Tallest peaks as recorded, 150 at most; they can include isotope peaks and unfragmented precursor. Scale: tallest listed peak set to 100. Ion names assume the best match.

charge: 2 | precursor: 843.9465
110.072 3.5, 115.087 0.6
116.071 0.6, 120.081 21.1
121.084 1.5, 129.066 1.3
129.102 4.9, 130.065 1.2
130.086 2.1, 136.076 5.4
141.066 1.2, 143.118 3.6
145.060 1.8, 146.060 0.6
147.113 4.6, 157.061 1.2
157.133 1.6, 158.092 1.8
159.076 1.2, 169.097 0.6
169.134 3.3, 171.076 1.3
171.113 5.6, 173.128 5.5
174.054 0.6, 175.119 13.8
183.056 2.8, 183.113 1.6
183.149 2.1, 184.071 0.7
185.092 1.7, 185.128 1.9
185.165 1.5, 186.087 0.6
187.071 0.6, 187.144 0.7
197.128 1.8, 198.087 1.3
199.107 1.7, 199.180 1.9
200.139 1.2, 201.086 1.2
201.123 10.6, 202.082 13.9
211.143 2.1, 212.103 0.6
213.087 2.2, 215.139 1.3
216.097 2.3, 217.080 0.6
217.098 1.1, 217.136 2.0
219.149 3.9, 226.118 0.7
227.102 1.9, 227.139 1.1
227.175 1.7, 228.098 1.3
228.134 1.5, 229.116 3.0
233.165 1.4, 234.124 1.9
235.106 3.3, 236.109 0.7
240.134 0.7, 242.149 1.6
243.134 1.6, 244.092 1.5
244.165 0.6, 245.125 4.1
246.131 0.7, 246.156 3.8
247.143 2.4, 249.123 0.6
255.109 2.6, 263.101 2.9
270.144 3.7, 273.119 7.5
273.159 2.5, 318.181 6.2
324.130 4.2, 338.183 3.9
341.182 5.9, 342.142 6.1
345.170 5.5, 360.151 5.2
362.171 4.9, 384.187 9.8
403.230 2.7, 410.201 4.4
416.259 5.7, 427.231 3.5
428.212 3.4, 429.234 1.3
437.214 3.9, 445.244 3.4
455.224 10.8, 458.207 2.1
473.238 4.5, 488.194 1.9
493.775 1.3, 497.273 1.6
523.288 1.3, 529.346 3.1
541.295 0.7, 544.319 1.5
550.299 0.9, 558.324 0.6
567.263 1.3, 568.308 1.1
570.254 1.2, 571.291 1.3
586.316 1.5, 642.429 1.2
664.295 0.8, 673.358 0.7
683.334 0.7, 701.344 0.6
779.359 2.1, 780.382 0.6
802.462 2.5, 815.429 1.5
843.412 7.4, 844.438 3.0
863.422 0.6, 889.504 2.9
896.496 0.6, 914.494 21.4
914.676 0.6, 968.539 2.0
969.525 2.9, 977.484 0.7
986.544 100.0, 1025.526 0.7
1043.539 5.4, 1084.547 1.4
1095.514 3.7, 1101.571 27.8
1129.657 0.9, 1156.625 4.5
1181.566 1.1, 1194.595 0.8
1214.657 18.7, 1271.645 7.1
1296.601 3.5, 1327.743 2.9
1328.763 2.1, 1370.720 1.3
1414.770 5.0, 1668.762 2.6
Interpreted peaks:
110.07 immonium H
120.08 immonium F
121.08 immonium F 13C
129.10 y1-18
130.09 y1-17
147.11 y1
198.09 b2-18
200.14 y2-18
201.12 y2-17
216.10 b2
245.13 a3
255.11 b3-18
273.12 b3
338.18 int TVH
342.14 b4-18
360.15 b4
429.23 int VETV
455.22 b5-18
473.24 b5
558.32 a6
568.31 b6-18
586.32 b6
683.33 b7-17
969.53 y9-18
1084.55 y10-17
1101.57 y10
1214.66 y11
1327.74 y12
1414.77 y13
Interpretation: TNGSLINVETVHFGAK - probable, 90%
Mods: none
Molecular formula: C74H119N21O24
Theoretical neutral mass: 1685.8737 Da
Cleavages seen: 6 of 15

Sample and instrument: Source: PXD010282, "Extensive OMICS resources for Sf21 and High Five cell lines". Species listed for the study: Spodoptera frugiperda and Trichoplusia ni. Sample details: strain: Sf21; material: cells; extract: tryptic peptides, high pH reversed-phase prefractionated; method: MaxQuant Andromeda peak list, HCD FTMS. Proteins were digested with trypsin. Peaks come from MaxQuant's processed lists, in which most multiply charged fragments are given as 1+.